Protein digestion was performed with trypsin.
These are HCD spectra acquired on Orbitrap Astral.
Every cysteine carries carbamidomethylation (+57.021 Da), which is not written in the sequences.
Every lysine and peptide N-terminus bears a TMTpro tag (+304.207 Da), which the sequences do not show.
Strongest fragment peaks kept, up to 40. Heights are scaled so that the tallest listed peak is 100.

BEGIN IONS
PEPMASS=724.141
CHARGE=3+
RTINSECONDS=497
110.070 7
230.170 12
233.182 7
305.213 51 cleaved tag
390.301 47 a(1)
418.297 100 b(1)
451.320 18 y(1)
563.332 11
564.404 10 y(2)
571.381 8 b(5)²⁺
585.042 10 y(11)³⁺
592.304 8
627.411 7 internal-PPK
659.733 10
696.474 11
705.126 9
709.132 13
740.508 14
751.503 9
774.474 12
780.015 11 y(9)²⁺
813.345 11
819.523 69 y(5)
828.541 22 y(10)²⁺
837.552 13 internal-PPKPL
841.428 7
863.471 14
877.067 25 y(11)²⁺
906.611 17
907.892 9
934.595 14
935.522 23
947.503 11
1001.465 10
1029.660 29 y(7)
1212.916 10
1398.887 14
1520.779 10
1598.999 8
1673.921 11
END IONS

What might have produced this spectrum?
LPPPKPLPGTLK, 99%